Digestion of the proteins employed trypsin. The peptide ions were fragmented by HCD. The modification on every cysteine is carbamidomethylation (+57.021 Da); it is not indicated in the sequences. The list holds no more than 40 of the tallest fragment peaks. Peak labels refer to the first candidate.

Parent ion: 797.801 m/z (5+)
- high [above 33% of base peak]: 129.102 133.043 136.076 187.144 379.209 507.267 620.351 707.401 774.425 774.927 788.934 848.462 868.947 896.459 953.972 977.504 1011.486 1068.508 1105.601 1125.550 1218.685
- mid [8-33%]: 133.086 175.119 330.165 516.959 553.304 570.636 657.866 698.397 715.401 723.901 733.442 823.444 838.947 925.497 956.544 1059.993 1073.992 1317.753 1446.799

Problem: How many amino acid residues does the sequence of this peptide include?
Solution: Its length is 33 residues.

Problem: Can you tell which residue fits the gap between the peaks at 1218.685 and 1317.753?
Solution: Gap 99.068: valine (V), residue mass 99.068.

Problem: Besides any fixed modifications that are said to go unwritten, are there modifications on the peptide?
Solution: No, nothing to report.

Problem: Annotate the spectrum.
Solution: y1 +R (175.119); y3 +GF (379.209); y4 +Q (507.267); y5 +I (620.351); y6 +I (733.442); y7 +D (848.462); y8 +E (977.504); y9 +K (1105.601); y9(2+) (553.304); y10 +L (1218.685); y11 +V (1317.753); y12 +E (1446.799); y12(2+) (723.901); y13(2+) +T (774.425); y14(2+) +E (838.947); y15(2+) +D (896.459); y16(2+) +D (953.972); y17(2+) +D (1011.486); y18(2+) +N (1068.508); b6 (715.401); b8 +IQ (956.544); b11(2+) +KET (657.866); b12(2+) +V (707.401); b13(2+) +Y (788.934); b14(2+) +C (868.947); b15(2+) +L (925.497); y18-17(2+) (1059.993); b12-18(2+) (698.397); a2 (187.144); int(ETV) (330.165); imm. C(cam) (133.043); imm. Y (136.076); y13(2+) isotope (774.927)

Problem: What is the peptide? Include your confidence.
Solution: TLKKEDIQKETVYCLNDDDETEVLKEDIIQGFR
How sure: high, 99%
Next best: none close

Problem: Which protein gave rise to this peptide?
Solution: X-ray repair cross-complementing protein 5 (XRCC5, P13010), residues 283 to 315.

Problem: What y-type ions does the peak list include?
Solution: y1, y3, y4, y5, y6, y7, y8, y9, y10, y11, y12, y13, y14, y15, y16, y17 and y18.

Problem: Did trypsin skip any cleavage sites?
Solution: Uncut after K3, K4, K9 and K25; total 4.

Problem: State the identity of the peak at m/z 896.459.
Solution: m/z 896.459, ion y15(2+), the last 15 residues (DETEVLKEDIIQGFR), charge 2+.